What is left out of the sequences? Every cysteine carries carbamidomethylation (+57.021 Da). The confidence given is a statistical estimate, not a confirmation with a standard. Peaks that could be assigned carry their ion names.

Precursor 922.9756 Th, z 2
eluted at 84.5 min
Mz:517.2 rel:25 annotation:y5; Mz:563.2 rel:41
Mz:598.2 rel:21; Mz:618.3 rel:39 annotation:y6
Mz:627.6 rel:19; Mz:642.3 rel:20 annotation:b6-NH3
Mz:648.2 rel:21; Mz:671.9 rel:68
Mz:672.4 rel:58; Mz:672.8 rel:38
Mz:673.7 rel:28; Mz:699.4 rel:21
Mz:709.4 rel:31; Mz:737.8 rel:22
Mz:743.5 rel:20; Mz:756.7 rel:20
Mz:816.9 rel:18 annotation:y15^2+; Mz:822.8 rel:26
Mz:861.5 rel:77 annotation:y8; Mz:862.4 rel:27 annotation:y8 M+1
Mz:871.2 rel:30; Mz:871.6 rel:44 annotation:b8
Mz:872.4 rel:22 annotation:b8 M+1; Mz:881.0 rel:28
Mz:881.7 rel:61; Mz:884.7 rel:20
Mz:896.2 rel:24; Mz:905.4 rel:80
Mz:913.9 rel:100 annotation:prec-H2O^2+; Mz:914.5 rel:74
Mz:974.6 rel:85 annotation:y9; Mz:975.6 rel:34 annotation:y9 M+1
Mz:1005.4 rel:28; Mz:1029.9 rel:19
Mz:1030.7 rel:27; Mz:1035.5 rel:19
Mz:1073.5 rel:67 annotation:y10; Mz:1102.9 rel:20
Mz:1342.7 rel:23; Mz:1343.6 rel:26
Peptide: LVNGCDIVINETGTAIR (0.90)
Modified residues: only the fixed ones | Molecular formula: C77H133N23O27S | Explained intensity: 38% | Cleavages seen: 6 of 16 | Source protein: RNA 3'-terminal-phosphate cyclase (ATP) (AB1Y20_000425, A0AB34KAE2) | Location: 52-68 | Organism: Prymnesium parvum

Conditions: This sample is of Prymnesium parvum origin. The sample: strain: 12B1; material: lyophilized cell pellet; extract: tryptic peptides (urea/SDS lysate). The digestion used trypsin. The instrument was Orbitrap Fusion, and the fragmentation method was CID. Fragment m/z values are accurate only to about 0.5.